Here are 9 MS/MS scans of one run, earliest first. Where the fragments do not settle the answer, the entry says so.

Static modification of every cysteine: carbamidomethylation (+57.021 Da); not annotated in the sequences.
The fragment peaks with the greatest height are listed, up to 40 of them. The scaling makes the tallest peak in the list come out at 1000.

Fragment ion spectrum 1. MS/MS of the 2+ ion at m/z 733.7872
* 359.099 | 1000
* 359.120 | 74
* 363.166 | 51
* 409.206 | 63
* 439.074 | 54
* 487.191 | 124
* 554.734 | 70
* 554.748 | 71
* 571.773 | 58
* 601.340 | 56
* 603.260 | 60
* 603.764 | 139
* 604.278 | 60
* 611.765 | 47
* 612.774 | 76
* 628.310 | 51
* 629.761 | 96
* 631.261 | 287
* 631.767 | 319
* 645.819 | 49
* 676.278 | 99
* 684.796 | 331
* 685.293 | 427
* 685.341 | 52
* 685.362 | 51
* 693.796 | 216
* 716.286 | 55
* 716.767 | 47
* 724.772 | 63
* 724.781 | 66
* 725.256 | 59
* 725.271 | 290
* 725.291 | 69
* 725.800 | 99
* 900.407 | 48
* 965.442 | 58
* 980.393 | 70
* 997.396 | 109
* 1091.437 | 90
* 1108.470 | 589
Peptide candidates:
#1 RGGHQNSY(+79.97)KPY(+79.97) 0.80
#2 RGGHQNS(+79.97)YKPY(+79.97) 0.10
The doubt is over which residue is modified.
Taxon: Homo sapiens
Identified fragments, assuming the first: 359.099 y2 | 487.191 y3 | 1108.470 b9 | 554.734 b9^2 | 603.260 b10^2 | 1091.437 b9-NH3 | 684.796 parent-H3PO4^2 | 724.781 parent-H2O^2 | 725.271 parent-NH3^2 | 685.293 parent-H3PO4^2 iso1

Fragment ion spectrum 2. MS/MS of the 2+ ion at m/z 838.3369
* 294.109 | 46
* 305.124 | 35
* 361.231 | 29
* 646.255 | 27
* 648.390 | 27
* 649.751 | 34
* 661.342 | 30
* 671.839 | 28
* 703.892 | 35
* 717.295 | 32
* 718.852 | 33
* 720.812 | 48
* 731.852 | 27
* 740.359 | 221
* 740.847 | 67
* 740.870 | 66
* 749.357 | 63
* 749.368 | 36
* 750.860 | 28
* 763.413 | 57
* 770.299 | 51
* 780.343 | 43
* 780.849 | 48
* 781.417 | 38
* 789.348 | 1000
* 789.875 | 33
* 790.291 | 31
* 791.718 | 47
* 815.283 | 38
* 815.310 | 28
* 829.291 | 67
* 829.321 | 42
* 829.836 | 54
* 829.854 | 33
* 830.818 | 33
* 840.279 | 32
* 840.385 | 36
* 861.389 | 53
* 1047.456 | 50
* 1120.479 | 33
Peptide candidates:
#1 HKLT(+79.97)VSDGES(+79.97)GEEK 0.50
#2 HKLTVS(+79.97)DGES(+79.97)GEEK 0.40
The doubt is over which residue is modified.
Taxon: Homo sapiens
Identified fragments, assuming the first: 815.283 y7 | 861.389 b7 | 1047.456 b9 | 717.295 y7-H3PO4 | 720.812 y13-H3PO4^2 | 361.231 b3-H2O | 648.390 b6-H3PO4 | 763.413 b7-H3PO4 | 789.348 parent-H3PO4^2 | 829.321 parent-H2O^2 | 829.836 parent-NH3^2

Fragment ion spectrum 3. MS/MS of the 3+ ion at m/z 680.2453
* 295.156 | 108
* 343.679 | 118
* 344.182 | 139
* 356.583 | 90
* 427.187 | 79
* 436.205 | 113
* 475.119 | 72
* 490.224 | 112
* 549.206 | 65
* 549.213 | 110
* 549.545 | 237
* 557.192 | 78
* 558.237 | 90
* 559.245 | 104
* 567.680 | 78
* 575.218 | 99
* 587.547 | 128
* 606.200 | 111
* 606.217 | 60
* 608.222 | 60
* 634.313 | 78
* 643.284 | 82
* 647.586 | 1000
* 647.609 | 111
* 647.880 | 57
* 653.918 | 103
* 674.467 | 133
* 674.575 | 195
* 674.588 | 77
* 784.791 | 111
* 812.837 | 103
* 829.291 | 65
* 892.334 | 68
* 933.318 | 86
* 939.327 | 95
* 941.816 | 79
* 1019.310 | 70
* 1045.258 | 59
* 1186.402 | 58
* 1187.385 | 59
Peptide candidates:
#1 YDDYRDY(+79.97)DS(+79.97)PERER 0.85
Modified residues: phosphorylation on Y7 and phosphorylation on S9
Chemical formula: C79H113N23O37P2
Monoisotopic mass: 2037.7143 Da
Cleavages seen: 6 of 13
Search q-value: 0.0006
Taxon: Homo sapiens
Identified fragments: 295.156 y4^2 | 343.679 y5^2 | 427.187 y6^2 | 606.217 y8^2 | 549.213 y11^3 | 557.192 b4 | 1186.402 b8 | 647.586 parent-H3PO4^3 | 674.575 parent-NH3^3

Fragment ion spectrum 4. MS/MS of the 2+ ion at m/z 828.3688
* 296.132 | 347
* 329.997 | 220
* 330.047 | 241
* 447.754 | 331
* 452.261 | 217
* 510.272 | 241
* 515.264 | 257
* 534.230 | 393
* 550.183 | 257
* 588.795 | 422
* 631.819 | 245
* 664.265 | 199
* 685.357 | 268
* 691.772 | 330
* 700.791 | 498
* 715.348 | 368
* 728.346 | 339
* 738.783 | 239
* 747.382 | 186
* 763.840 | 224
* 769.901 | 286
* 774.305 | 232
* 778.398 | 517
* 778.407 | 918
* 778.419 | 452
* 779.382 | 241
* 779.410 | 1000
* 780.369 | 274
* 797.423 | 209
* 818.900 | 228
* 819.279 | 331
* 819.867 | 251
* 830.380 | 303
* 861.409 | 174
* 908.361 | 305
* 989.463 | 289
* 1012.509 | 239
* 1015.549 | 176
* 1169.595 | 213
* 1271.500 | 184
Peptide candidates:
#1 KQQPNPGNELCY(+79.97)K 0.60
Identified fragments: 550.183 y3 | 1271.500 y10 | 774.305 y5-H2O | 691.772 y11-NH3^2 | 779.382 parent-H3PO4^2 | 819.867 parent-NH3^2

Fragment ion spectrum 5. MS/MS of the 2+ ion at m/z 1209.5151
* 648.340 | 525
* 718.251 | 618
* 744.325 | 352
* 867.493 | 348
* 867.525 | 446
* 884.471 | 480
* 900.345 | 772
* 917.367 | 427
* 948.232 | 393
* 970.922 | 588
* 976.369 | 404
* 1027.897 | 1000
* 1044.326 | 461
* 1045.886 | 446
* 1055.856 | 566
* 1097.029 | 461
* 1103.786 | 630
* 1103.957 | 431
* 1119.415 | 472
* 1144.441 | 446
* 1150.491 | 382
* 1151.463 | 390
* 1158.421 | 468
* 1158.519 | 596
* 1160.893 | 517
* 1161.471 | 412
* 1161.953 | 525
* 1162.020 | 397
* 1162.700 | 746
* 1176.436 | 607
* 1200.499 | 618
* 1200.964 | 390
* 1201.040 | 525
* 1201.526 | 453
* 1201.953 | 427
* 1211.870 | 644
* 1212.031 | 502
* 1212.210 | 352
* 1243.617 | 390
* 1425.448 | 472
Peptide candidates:
#1 DEEQSEADAGSGPPT(+79.97)PGPTTLGPK 0.60
Identified fragments: 867.493 y9 | 718.251 b6 | 1119.415 b11 | 1176.436 b12 | 1158.421 b12-H2O | 1200.499 parent-H2O^2

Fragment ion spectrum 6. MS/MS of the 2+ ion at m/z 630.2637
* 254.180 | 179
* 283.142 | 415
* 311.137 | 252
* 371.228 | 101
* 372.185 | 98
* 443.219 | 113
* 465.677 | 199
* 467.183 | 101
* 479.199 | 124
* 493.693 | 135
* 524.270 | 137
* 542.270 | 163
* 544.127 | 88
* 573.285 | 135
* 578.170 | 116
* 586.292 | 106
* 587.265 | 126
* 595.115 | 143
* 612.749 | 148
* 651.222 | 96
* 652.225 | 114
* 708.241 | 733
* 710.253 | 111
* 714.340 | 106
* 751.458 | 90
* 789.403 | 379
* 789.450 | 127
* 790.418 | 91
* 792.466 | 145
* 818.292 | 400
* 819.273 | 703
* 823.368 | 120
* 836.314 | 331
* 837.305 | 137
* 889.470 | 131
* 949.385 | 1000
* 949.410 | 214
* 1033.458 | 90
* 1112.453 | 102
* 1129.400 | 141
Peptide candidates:
#1 FYLQGY(+79.97)CTK 0.99
Modified residues: phosphorylation on Y6
Chemical formula: C55H79N12O18PS
Monoisotopic mass: 1258.5094 Da
Cleavages seen: 5 of 8
Taxon: Homo sapiens
Identified fragments: 651.222 y4 | 708.241 y5 | 836.314 y6 | 949.385 y7 | 1112.453 y8 | 311.137 b2 | 818.292 y6-H2O | 819.273 y6-NH3 | 283.142 a2

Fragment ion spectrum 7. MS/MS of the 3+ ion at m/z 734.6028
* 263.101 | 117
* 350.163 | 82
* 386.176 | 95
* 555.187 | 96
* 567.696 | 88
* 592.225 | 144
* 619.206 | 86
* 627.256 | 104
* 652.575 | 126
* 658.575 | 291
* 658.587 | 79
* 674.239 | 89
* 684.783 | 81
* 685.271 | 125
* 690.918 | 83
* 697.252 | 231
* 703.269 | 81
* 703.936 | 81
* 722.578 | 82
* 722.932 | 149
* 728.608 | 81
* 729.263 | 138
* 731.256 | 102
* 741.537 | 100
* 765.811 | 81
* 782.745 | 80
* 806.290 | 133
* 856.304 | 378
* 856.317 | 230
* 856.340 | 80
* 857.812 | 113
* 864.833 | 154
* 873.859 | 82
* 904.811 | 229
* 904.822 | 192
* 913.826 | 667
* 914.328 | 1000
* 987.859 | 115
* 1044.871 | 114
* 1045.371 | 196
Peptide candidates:
#1 (+42.01)-ADFDTYDDRAYS(+79.97)S(+79.97)FGGGR 0.25
#2 (+42.01)-ADFDTYDDRAY(+79.97)SS(+79.97)FGGGR 0.20
#3 (+42.01)-ADFDTYDDRAY(+79.97)S(+79.97)SFGGGR 0.15
#4 (+42.01)-ADFDTY(+79.97)DDRAYSS(+79.97)FGGGR 0.10
The doubt is over which residue is modified.
Identified fragments, assuming the first: 856.317 y14^2 | 913.826 y15^2 | 658.575 y16^3 | 1044.871 y17^2 | 592.225 b5 | 729.263 y7-H3PO4 | 864.833 y15-H3PO4^2 | 904.822 y15-H2O^2 | 806.290 b13-H3PO4^2 | 728.608 parent-H2O^3 | 914.328 y15^2 iso1 | 1045.371 y17^2 iso1

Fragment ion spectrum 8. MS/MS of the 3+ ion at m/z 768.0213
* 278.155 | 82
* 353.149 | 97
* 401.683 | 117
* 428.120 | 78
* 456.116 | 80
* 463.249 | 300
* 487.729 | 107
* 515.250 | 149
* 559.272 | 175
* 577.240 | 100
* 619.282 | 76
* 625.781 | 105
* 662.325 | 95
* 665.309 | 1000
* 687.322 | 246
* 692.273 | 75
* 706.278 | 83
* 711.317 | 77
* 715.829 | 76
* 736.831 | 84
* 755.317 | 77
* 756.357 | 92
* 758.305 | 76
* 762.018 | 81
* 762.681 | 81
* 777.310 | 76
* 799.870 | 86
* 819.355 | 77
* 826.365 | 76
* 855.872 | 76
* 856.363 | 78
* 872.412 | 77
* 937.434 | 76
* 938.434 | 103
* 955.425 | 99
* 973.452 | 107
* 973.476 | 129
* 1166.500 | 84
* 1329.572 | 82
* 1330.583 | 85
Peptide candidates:
#1 EETVVENATPDY(+79.97)AAGLVSTQK 0.90
Modified residues: phosphorylation on Y12
Chemical formula: C95H153N24O40P
Monoisotopic mass: 2301.0414 Da
Cleavages seen: 5 of 20
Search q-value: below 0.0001
Taxon: Homo sapiens
Identified fragments: 463.249 y4 | 559.272 y10^2 | 665.309 y12^2 | 715.829 y13^2 | 687.322 b6 | 872.412 b8 | 973.452 b9 | 799.870 y15-NH3^2 | 955.425 b9-H2O | 762.018 parent-H2O^3 | 456.116 internal PDY(+79.97)

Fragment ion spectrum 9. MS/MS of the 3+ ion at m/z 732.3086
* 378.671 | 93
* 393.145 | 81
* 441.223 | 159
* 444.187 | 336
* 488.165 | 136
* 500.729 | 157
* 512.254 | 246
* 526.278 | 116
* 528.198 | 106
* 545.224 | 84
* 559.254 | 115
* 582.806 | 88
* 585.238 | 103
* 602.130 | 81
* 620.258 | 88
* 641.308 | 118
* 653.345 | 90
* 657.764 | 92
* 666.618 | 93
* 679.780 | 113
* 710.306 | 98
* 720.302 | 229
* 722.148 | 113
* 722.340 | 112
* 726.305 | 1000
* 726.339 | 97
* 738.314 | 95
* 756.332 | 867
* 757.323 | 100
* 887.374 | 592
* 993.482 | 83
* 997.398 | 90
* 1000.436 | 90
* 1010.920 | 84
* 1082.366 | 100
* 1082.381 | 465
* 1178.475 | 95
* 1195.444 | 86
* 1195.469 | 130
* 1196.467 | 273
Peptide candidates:
#1 EADLDHY(+79.97)SAIIMDEAHER 0.85
Modified residues: phosphorylation on Y7
Chemical formula: C89H136N25O36PS
Monoisotopic mass: 2193.9038 Da
Cleavages seen: 8 of 17
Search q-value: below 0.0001
Taxon: Homo sapiens
Identified fragments: 441.223 y3 | 512.254 y4 | 641.308 y5 | 756.332 y6 | 378.671 y6^2 | 887.374 y7 | 444.187 y7^2 | 1000.436 y8 | 500.729 y8^2 | 1082.381 b9 | 1195.469 b10 | 720.302 b12^2 | 1010.920 b17^2 | 738.314 y6-H2O | 726.305 parent-H2O^3

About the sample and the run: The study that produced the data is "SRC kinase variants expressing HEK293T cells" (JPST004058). The biological source of the sample is Homo sapiens. HEK293T cells expressing GFP-fused SRC kinase domain variants were compared with GFP-only control cells. Phosphopeptides were enriched and analysed by phosphoproteomics to study the effects of the variants. Sample conditions: strain: HEK293T; material: cell lysate; extract: TiO2 phosphopeptide enrichment. Proteins were proteolysed with trypsin.